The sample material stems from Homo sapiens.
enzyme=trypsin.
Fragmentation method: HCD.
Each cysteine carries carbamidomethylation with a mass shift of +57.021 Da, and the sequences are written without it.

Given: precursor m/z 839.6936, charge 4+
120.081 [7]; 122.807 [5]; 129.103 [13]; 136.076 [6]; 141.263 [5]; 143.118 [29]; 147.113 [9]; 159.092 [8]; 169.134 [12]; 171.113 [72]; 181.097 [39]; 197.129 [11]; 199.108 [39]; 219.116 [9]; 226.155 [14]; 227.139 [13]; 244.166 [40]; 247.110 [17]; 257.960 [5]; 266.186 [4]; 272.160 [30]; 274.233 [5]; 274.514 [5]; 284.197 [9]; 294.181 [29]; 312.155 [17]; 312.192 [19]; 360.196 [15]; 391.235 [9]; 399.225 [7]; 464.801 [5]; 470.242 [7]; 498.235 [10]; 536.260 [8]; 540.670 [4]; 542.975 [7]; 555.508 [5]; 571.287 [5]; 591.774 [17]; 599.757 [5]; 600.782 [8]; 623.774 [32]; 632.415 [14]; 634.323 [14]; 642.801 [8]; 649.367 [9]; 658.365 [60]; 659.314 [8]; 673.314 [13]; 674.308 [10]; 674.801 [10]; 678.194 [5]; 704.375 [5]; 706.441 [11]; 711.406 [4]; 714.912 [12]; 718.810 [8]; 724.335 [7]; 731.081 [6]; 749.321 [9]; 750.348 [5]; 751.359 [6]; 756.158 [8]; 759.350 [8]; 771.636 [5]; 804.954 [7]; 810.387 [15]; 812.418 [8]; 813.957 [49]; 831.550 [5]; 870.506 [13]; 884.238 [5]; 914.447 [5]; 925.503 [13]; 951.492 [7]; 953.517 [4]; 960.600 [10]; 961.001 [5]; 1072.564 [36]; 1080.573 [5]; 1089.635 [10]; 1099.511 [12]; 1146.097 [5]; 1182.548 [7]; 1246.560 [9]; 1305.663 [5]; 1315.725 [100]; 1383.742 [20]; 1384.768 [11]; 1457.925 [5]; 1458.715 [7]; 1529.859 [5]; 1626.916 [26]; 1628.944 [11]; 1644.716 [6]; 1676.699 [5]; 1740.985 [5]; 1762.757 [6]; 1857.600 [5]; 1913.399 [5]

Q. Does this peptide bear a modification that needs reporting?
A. Yes, the peptide is modified: oxidation on M14.

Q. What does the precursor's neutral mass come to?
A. That works out to 3354.745 Da: (m/z − 1.00728) × 4.

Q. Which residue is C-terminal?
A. K, that is, lysine.

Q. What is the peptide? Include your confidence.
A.
#1 VATPVDWKDGDSVM[+15.9949]VLPTIPEEEAKKLFPK (0.98)

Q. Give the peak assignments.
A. y1 (147.113) | y2 (244.166) | y3 (391.235) | y5 (632.415) | y7 (831.550) | y8 (960.600) | y9 (1089.635) | y11 (1315.725) | y11++ (658.365) | y12++ (714.912) | y13 (1529.859) | y14 (1626.916) | y14++ (813.957) | y14+++ (542.975) | y15++ (870.506) | b2 (171.113) | b3 (272.160) | b14++ (759.350) | b26+++ (951.492) | y1-H2O (129.103) | y2-H2O (226.155) | y2-NH3 (227.139) | y11-H2O++ (649.367) | y14-H2O++ (804.954) | b14-H2O++ (750.348) | a2 (143.118) | internal PV-CO (169.134) | internal TP-H2O (181.097) | internal PV (197.129) | internal TP (199.108) | internal VM[+15.9949]-CO (219.116) | internal VM[+15.9949] (247.110) | internal LPT-H2O (294.181) | internal PVD (312.155) | internal LPT (312.192) | internal M[+15.9949]VL (360.196) | internal PVDW (498.235) | immonium F (120.081) | immonium W (159.092)

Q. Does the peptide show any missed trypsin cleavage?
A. The number of missed sites is 3: after K8, K25 and K26.

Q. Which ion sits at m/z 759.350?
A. m/z 759.350, ion b14++, the first 14 residues (VATPVDWKDGDSVM), charge 2+.

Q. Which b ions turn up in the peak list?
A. b2, b3, b14 and b26.

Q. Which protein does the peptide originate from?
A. Peroxiredoxin-6 (PRDX6, P30041), residues 175 to 204.